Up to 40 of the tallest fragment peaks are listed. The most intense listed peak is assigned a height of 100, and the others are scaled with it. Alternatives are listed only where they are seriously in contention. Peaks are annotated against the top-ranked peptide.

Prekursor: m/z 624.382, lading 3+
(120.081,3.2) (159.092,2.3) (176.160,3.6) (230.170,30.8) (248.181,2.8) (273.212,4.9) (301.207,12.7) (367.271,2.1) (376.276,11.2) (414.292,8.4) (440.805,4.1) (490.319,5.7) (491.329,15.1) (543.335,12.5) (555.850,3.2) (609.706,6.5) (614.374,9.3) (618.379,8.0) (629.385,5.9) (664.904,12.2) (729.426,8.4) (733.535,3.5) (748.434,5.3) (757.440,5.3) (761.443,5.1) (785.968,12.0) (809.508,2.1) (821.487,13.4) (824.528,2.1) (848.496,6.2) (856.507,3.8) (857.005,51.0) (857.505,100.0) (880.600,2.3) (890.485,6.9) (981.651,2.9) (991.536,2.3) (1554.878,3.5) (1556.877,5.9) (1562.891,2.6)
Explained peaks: 230.17 whole tag; 491.33 y(4)++; 301.21 b(1)+; 543.34 b(3)+; 664.90 y(7)++; 785.97 y(9)++; 376.28 y(1)+; 614.37 b(4)+; 414.29 b(2)+; 729.43 y(8)++; 618.38 parent-H2O+++; 890.49 b(6)+; 629.39 y(6)++; 748.43 b(9)++; 761.44 b(5)+; 273.21 a(1)+; 440.81 y(3)++; 733.54 y(2)+; 555.85 y(5)++; 120.08 imm F; 981.65 y(4)+; 880.60 y(3)+; 991.54 b(7)+; 367.27 y(2)++
Best candidate: [TMT6plex]-ALEAFETFK[TMT6plex]K[TMT6plex] - almost certain
Chemical formula: C80[13C]12H146N15[15N]3O22
Calculated mass: 1870.1173 Da
Bond coverage: 9 of 9
Source protein: Sorbitol dehydrogenase (SORD, Q00796)
Protein positions: 331-340
Species: Homo sapiens

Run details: The specimen is from Homo sapiens. The sample: material: sperm from semen; clinical group: normal. Proteins were digested with trypsin. Run on Orbitrap Fusion, fragmented with HCD.